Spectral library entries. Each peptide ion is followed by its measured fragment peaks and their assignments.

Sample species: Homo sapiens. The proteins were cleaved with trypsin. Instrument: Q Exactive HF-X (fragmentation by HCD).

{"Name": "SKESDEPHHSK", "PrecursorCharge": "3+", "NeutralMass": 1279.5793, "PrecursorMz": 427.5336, "peakList": {"129.102": [999, "y1-H2O"], "110.071": [432, "immonium H"], "275.125": [193, "int HH"], "303.160": [186, "y5++"], "524.228": [180, "b9++"], "156.076": 165, "605.310": [146, "y5"], "216.133": [115, "b2"], "533.231": [110, "y9++"], "102.055": [108, "immonium E"], "371.204": [108, "y3"], "358.677": [105, "y6-H2O++"], "359.666": 104, "581.266": 100, "307.152": 96, "234.145": [91, "y2"], "394.173": 88, "258.097": 78, "203.126": 78, "345.175": [64, "b3"], "468.710": [63, "y8++"], "510.273": 61, "147.112": [60, "y1"], "444.208": 58, "421.528": [56, "parent-H2O+++"], "247.130": [54, "int HH-CO"], "547.234": [53, "b5"], "718.323": 51, "515.220": [51, "b9-H2O++"], "314.099": 47, "170.092": 46, "245.074": [45, "int DE"], "508.266": [44, "y4"], "576.747": 44, "349.670": 41, "459.704": [40, "y8-H2O++"], "199.107": [40, "b2-NH3"], "225.097": [40, "int HS"], "154.049": 38, "221.635": 36}}
Posterior probability: 0.99

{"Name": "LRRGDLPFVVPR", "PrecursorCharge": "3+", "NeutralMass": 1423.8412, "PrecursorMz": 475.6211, "peakList": {"299.674": [999, "b5++"], "714.428": [167, "y6"], "175.119": [165, "y1"], "442.272": 157, "187.144": 156, "143.118": 153, "827.513": [145, "y7"], "129.102": 131, "883.537": 127, "663.376": 120, "120.081": [112, "immonium F"], "215.139": 112, "171.112": 99, "272.172": [97, "y2"], "255.144": [95, "y2-NH3"], "617.377": [90, "y5"], "694.400": [88, "b6-NH3"], "627.847": 87, "470.308": [87, "y4"], "357.717": [85, "y6++"], "356.217": [84, "b6++"], "581.311": [83, "b5-NH3"], "201.087": 77, "136.075": 72, "527.813": [71, "b9++"], "263.682": 63, "577.346": [58, "b10++"], "110.072": 55, "371.239": [54, "y3"], "243.134": 52, "497.788": 52, "736.398": 47, "673.395": 47, "102.055": 43, "618.852": 43, "478.277": [41, "b8++"], "183.150": 41, "513.810": 40, "173.092": 37, "147.113": 37}}
Posterior probability: 0.99